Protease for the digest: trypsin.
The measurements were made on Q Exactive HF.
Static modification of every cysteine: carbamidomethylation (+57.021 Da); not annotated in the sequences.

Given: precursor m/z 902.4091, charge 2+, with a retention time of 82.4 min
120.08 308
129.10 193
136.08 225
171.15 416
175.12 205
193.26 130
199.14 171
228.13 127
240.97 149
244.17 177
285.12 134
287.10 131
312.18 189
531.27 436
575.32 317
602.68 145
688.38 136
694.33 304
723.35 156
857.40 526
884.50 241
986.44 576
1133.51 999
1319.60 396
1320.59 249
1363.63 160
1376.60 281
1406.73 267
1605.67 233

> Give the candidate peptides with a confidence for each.
VVDNGWFEYYGGQGGR (0.99)

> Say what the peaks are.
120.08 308 immonium F
129.10 193 ?
136.08 225 immonium Y
171.15 416 a(2)+
175.12 205 y(1)+
193.26 130 ?
199.14 171 b(2)+
228.13 127 ?
240.97 149 ?
244.17 177 ?
285.12 134 ?
287.10 131 ?
312.18 189 ?
531.27 436 y(6)+
575.32 317 ?
602.68 145 ?
688.38 136 ?
694.33 304 y(7)+
723.35 156 ?
857.40 526 y(8)+
884.50 241 ?
986.44 576 y(9)+
1133.51 999 y(10)+
1319.60 396 y(11)+
1320.59 249 ?
1363.63 160 ?
1376.60 281 y(12)+
1406.73 267 ?
1605.67 233 y(14)+

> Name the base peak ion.
Assignment for m/z 1133.51: y(10)+, i.e. the last 10 residues (FEYYGGQGGR), charge 1+.

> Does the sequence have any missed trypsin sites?
None.

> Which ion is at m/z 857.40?
For m/z 857.40, the assignment is y(8)+: the last 8 residues (YYGGQGGR), charge 1+.

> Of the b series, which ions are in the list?
b2.